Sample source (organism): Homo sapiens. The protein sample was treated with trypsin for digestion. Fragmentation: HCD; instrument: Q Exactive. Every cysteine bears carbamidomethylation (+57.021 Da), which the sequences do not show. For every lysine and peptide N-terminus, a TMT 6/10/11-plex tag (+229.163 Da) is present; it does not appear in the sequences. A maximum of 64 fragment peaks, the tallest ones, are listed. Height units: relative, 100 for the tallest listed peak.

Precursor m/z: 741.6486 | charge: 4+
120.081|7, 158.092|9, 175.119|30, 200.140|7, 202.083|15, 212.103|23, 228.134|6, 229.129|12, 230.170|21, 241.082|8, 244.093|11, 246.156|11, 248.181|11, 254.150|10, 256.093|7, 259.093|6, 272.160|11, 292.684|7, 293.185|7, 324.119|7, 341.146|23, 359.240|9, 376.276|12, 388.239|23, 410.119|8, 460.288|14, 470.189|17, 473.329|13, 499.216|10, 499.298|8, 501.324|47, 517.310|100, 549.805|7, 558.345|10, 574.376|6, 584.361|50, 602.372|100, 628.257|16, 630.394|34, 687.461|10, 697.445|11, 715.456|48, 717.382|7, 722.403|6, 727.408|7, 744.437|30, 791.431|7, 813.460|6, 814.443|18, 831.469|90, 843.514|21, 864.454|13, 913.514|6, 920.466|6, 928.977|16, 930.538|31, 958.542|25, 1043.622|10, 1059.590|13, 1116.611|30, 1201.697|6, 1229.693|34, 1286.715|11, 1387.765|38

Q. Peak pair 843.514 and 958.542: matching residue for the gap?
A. The match is aspartate (D): gap 115.028, residue mass 115.027.

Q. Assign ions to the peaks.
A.
ion	m/z
y1 +R	175.119
y2 +A	246.156
y3 +I	359.240
y4 +T	460.288
y5 +G	517.310
y6 +L	630.394
y7 +N	744.437
y8 +S	831.469
y9 +V	930.538
y10 +L	1043.622
b2 +GT	388.239
b3 +I	501.324
b4 +T	602.372
b5 +I	715.456
b6 +Q	843.514
b7 +D	958.542
b8 +T	1059.590
b9 +G	1116.611
b10 +I	1229.693
b11 +G	1286.715
y1-NH3	158.092
y2-NH3	229.129
y5-H2O	499.298
y7-NH3	727.408
y8-H2O	813.460
y8-NH3	814.443
y9-NH3	913.514
b4-H2O	584.361
b5-H2O	697.445
a3	473.329
a4	574.376
a5	687.461
a10	1201.697
int. NL-CO	200.140
int. SN	202.083
int. NL	228.134
int. EE-H2O	241.082
int. QD	244.093
int. TGI-H2O	254.150
int. EE	259.093
int. TGI	272.160
cleaved tag	230.170

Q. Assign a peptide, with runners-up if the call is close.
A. GTITIQDTGIGM[Oxidation]TQEELVSNLGTIAR, probable

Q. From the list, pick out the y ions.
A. y1, y2, y3, y4, y5, y6, y7, y8, y9 and y10.

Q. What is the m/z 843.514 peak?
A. At m/z 843.514: b6, corresponding to the first 6 residues (GTITIQ), charge 1+.

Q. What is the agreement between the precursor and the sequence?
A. Calculation gives m/z 741.6444, hence an error of +5.7 ppm.